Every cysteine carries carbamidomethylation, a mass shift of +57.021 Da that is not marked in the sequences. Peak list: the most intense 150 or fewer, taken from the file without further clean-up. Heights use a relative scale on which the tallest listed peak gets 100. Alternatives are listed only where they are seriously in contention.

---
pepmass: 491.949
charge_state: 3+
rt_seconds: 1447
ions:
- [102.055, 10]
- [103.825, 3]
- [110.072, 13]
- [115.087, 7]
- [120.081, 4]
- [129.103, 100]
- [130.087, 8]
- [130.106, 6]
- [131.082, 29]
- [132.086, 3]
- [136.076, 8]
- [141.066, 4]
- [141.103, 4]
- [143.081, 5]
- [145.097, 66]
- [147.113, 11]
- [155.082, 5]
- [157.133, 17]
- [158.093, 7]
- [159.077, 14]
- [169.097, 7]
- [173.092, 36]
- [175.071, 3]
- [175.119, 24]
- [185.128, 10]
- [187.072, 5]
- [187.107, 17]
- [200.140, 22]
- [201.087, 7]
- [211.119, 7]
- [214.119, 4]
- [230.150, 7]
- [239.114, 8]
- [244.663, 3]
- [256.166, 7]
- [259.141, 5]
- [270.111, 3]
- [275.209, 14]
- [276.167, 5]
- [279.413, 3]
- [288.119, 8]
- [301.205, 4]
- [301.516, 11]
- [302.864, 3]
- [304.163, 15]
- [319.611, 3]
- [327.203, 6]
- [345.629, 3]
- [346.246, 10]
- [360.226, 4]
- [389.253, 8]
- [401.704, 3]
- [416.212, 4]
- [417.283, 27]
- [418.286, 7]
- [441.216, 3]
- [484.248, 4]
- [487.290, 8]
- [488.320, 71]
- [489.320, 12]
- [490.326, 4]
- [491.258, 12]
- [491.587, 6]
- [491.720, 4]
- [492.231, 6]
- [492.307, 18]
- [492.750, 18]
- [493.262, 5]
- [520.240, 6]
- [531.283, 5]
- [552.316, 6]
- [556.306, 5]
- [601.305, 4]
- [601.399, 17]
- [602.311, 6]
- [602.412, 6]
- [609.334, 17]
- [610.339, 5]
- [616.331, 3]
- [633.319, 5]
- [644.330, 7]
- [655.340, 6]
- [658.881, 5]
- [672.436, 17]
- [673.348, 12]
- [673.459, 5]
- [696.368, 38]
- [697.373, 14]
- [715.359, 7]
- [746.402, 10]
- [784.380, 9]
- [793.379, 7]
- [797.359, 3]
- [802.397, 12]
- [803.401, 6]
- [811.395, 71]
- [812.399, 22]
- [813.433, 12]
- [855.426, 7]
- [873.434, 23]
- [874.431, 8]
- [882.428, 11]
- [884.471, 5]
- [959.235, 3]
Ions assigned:
  147.113 y1+
  275.209 y2+
  346.246 y3+
  417.283 y4+
  488.320 y5+
  244.663 y5++
  601.399 y6+
  301.205 y6++
  672.436 y7+
  159.077 b2+
  487.290 b5+
  602.311 b6+
  673.348 b7+
  802.397 b8+
  401.704 b8++
  873.434 b9+
  129.103 y1-H2O+
  130.087 y1-NH3+
  141.066 b2-H2O+
  655.340 b7-H2O+
  784.380 b8-H2O+
  855.426 b9-H2O+
  131.082 a2+
  214.119 internal AAA
  256.166 internal AIA
  327.203 internal AIAA
  102.055 immonium E
  130.106 y1-H2O+ 13C
  132.086 a2+ 13C
  418.286 y4+ 13C
  489.320 y5+ 13C
  490.326 y5+ 13C2
  803.401 b8+ 13C
  874.431 b9+ 13C
Proposed peptide: SATKVDAEAIAAAKK
Match confidence: confident, 99%
Calculated monoisotopic mass: 1472.8199 Da
Explained intensity: 40%
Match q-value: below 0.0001
Protein match: D-3-phosphoglycerate dehydrogenase (serA, A0ABY6IC59)
Residues: 52-66
Protein's organism: Streptomyces peucetius
Observed mass: 1472.825 Da
Stretches of unproven order: S1-A2, T3-V5
Likely also present: TADSGYLTR, charge 2, m/z 492.24; its peaks: b2+ 173.092, y1+ 175.119, y2+ 276.167, b3+ 288.119, y3+ 389.253, y4+ 552.316, y5+ 609.334, y6+ 696.368, y7+ 811.395, y8+ 882.428

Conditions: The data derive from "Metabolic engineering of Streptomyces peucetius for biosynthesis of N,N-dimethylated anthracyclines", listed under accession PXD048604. Material from Streptomyces peucetius subsp. caesius was analysed. The digest was prepared with trypsin. Note that the data were acquired on Q Exactive HF with HCD fragmentation.